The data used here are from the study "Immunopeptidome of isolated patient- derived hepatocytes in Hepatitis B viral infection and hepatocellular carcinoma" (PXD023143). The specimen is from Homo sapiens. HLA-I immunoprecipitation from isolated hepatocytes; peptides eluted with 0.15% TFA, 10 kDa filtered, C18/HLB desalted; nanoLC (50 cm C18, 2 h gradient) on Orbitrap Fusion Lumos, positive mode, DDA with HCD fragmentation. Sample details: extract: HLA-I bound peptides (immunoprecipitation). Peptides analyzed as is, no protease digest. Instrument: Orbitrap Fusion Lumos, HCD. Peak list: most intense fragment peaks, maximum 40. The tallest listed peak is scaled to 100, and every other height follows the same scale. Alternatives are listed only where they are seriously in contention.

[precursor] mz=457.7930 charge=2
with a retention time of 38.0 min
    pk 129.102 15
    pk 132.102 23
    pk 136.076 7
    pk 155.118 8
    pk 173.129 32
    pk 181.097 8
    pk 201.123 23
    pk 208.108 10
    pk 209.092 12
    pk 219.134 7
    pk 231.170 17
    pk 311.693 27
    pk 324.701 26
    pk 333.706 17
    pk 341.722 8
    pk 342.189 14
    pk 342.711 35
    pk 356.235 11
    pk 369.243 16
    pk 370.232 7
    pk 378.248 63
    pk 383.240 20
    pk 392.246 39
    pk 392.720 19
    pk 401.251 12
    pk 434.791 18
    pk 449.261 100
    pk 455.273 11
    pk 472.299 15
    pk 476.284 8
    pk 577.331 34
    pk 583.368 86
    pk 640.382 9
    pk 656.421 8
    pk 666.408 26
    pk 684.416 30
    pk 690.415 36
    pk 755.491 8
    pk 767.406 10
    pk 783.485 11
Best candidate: ANRLKTVL (very strong)
Mods: none
Molecular formula: C40H75N13O11
Calculated mass: 913.5709 Da
Matched intensity: 40%
Bond coverage: 5 of 7
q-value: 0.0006
Protein match: Hypoxia up-regulated protein 1 (HYOU1, Q9Y4L1)
Taxon: Homo sapiens
Fragment annotation: {"132.102": "y1", "219.134": "b4-18(2+)", "231.170": "y2", "333.706": "b6-18(2+)", "342.189": "b3", "342.711": "b6(2+)", "383.240": "b7-18(2+)", "392.246": "b7(2+)", "455.273": "b4", "583.368": "b5", "656.421": "a6", "666.408": "b6-18", "684.416": "b6", "755.491": "a7", "783.485": "b7"}